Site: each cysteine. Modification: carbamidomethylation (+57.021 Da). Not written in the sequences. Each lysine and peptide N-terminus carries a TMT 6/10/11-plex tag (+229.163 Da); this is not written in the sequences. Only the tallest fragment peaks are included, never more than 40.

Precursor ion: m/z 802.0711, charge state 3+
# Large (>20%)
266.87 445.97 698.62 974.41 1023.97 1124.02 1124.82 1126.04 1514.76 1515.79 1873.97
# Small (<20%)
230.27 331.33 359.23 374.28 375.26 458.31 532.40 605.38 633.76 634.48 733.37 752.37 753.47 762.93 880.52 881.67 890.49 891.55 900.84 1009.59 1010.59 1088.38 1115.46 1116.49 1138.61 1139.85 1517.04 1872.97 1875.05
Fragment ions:
| m/z | ion |
|---|---|
| 266.87 | y2^2 |
| 331.33 | a1 |
| 359.23 | b1 |
| 374.28 | y7^3 |
| 445.97 | y5^2 |
| 458.31 | b2 |
| 532.40 | y2 |
| 605.38 | b3 |
| 633.76 | y8^2 |
| 698.62 | y9^2 |
| 752.37 | b4 |
| 753.47 | b4+i |
| 762.93 | y10^2 |
| 880.52 | b5 |
| 881.67 | b5+i |
| 890.49 | y5 |
| 900.84 | y12^2 |
| 974.41 | y13^2 |
| 1009.59 | b6 |
| 1010.59 | b6+i |
| 1023.97 | y14^2 |
| 1115.46 | b14^2 |
| 1138.61 | b7 |
| 1514.76 | b10 |
| 1515.79 | b10+i |
| 1872.97 | b13 |
Ranked matches: {"EVFFQEEFNDGWDKR": "99%"}
Modifications: only the fixed ones
Formula: C105[13C]8H160N24[15N]2O32
Calculated mass: 2403.1901 Da
Precursor mass error: +0.6 ppm

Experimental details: Sample from Paratrimastix pyriformis. The digesting enzyme was trypsin. Instrument and fragmentation method: Orbitrap Fusion, CID. Fragments were measured at unit resolution, so match them within 0.5 m/z.